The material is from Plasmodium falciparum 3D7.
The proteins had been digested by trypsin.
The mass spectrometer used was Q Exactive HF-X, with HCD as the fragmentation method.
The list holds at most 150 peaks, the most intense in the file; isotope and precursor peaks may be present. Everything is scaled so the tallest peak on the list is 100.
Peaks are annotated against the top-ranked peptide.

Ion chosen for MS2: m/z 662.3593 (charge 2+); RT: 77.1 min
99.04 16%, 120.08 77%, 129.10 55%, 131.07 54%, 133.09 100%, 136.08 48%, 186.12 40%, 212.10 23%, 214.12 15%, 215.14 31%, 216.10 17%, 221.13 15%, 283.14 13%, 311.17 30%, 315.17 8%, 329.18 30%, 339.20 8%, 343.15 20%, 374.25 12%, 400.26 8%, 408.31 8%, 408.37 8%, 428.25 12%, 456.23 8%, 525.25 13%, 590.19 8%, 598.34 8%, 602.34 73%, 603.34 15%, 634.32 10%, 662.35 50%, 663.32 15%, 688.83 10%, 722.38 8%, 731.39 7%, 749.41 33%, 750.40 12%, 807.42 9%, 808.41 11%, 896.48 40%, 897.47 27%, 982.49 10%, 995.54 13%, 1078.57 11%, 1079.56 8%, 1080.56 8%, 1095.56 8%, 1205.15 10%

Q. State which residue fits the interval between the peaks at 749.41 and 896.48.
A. gap=147.07; residue=phenylalanine (F); residue mass=147.07

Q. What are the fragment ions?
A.
| m/z | ion |
|---|---|
| 374.25 | y3 +NIK |
| 602.34 | y5 +PM |
| 749.41 | y6 +F |
| 896.48 | y7 +F |
| 995.54 | y8 +V |
| 215.14 | b2 +LT |
| 329.18 | b3 +N |
| 428.25 | b4 +V |
| 129.10 | y1-H2O |
| 311.17 | b3-H2O |
| 400.26 | a4 |
| 315.17 | TNV internal |
| 343.15 | PMN internal |
| 456.23 | PMNI internal |
| 120.08 | F immonium |
| 603.34 | y5 isotope |
| 897.47 | y7 isotope |

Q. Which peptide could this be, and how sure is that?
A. LTNVFFPMNIK [confident, 99%]

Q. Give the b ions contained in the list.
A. b2, b3 and b4.